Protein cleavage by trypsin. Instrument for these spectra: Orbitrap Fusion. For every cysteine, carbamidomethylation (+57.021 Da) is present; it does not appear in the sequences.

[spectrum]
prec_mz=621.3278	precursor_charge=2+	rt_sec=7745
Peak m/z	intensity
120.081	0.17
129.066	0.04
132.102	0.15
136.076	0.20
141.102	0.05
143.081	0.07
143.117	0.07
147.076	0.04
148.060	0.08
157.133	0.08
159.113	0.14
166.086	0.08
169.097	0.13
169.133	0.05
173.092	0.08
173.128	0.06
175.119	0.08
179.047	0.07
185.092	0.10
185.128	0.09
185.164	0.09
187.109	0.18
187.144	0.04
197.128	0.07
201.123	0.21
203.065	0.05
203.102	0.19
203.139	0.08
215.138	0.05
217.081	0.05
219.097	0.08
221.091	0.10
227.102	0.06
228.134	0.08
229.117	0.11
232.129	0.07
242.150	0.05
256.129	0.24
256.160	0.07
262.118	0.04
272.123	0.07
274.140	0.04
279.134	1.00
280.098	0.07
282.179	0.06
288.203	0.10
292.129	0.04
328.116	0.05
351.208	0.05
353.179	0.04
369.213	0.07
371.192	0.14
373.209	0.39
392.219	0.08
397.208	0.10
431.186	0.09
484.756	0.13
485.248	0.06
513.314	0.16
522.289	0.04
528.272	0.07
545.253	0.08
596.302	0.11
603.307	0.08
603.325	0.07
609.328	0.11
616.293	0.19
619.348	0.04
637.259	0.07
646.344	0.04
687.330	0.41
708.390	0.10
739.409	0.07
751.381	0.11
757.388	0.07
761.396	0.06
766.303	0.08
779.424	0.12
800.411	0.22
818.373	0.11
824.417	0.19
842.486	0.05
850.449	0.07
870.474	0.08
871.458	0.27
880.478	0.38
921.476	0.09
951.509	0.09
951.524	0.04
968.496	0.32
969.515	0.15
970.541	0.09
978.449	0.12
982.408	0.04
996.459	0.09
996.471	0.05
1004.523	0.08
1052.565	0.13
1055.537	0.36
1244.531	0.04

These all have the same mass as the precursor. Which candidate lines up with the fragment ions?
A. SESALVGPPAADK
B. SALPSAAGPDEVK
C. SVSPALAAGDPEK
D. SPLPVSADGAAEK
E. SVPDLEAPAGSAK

The answer is SVSPALAAGDPEK, option C. Counting the matched b and y ions gives 1 for A, 2 for B, 13 for C, 2 for D and 3 for E.

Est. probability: 90%
Matched peaks:
mz,ion
687.330,y7
373.209,y3
1055.537,y11
968.496,y10
871.458,y9
256.129,b3-H2O
800.411,y8
616.293,y6
187.109,b2
159.113,a2
371.192,b4
169.097,b2-H2O
484.756,y10^2
545.253,y5
369.213,SPAL internal
528.272,y11^2
282.179,PAL internal
353.179,b4-H2O
274.140,b3